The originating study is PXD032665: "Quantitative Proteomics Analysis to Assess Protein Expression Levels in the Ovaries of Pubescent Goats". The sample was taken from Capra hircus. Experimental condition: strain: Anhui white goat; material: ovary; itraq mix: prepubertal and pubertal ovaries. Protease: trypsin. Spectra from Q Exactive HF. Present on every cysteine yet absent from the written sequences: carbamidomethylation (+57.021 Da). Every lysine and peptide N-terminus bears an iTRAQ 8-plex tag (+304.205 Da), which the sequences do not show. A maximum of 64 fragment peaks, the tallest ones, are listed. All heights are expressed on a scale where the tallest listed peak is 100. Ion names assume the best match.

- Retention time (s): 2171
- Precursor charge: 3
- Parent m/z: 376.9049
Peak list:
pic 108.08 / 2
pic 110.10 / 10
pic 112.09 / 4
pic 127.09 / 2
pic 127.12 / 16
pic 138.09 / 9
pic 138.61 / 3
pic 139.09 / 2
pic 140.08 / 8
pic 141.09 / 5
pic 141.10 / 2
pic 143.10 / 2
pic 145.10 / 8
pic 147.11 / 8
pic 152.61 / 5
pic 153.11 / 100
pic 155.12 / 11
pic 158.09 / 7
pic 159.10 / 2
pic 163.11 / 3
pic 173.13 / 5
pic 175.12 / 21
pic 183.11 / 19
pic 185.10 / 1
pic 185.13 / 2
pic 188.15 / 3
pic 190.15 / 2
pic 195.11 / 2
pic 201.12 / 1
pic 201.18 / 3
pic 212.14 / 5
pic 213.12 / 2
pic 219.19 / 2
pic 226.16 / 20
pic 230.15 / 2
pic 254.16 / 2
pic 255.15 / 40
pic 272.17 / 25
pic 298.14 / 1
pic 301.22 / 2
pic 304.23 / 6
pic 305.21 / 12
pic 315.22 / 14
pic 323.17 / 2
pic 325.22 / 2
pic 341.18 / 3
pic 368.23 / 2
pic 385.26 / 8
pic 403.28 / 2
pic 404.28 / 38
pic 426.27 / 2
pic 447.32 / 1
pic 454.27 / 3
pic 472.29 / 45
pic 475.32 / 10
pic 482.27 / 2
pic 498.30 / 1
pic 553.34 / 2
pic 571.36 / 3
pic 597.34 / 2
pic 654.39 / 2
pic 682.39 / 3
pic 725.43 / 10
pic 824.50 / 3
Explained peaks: 112.09 immonium R-NH3, 255.15 y2-NH3, 272.17 y2, 341.18 internal-VSGP, 368.23 y3-NH3, 385.26 y3, 404.28 b1, 725.43 y7
Top candidate: VVSGPLRP 45%
Observed mass: 1127.693 Da